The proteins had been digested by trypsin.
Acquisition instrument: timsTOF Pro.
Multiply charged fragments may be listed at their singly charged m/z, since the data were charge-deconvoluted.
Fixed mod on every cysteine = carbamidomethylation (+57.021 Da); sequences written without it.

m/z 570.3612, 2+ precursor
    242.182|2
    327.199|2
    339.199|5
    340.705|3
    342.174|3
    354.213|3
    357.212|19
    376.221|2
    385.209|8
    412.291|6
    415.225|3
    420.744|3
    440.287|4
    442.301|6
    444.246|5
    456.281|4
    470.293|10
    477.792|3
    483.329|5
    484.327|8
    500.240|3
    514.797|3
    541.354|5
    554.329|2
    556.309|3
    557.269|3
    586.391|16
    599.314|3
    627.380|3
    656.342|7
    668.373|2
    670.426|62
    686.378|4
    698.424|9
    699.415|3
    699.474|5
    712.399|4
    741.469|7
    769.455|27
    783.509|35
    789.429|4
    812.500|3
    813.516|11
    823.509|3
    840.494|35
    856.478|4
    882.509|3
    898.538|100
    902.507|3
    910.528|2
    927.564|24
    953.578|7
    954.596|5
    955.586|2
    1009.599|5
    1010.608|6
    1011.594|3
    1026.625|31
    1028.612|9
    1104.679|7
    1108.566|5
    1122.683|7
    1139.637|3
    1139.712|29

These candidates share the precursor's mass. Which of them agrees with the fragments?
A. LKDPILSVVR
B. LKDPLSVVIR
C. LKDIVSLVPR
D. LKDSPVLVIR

C: LKDIVSLVPR. Matched b and y ions: 5 for A, 5 for B, 8 for C and 6 for D.

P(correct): 0.99
Annotation: [(898.538, "y8"), (670.426, "y6"), (783.509, "y7"), (1026.625, "y9"), (1139.712, "p"), (357.212, "b3"), (470.293, "b4"), (484.327, "y4"), (442.301, "a4"), (1010.608, "y9-NH3 13C"), (1009.599, "y9-NH3"), (339.199, "b3-H2O"), (456.281, "KDIV internal"), (354.213, "y3-NH3"), (554.329, "y5-NH3"), (242.182, "b2"), (327.199, "y6-NH3²⁺")]